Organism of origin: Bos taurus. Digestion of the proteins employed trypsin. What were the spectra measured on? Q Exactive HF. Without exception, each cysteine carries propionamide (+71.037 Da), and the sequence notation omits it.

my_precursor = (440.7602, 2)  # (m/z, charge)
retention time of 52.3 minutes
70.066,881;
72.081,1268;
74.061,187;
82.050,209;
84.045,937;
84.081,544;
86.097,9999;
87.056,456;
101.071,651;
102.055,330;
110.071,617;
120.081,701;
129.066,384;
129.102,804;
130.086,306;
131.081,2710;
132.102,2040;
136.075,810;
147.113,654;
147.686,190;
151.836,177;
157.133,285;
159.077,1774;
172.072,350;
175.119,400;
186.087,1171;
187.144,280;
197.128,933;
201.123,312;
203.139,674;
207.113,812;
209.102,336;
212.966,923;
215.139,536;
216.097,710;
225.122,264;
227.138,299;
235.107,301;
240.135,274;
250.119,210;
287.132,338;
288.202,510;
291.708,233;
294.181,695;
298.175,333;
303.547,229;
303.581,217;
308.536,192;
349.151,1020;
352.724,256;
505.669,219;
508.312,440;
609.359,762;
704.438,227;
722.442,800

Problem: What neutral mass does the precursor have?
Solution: 879.506 Da [(m/z − 1.00728) × 2].

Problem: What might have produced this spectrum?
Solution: SALTTLFK
Assignment confidence: confident, 99%

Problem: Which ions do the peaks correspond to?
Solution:
147.113 y1 +K
294.181 y2 +F
508.312 y4 +TL
609.359 y5 +T
722.442 y6 +L
159.077 b2 +SA
129.102 y1-H2O
130.086 y1-NH3
704.438 y6-H2O
352.724 y6-H2O 2+
131.081 a2
187.144 internal-LT-CO
197.128 internal-LT-H2O
215.139 internal-LT
74.061 T immonium
84.081 K-NH3 immonium
86.097 L/I immonium
120.081 F immonium

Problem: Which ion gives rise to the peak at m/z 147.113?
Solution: m/z 147.113 is labelled y1, which refers to the last residue (K), charge 1+.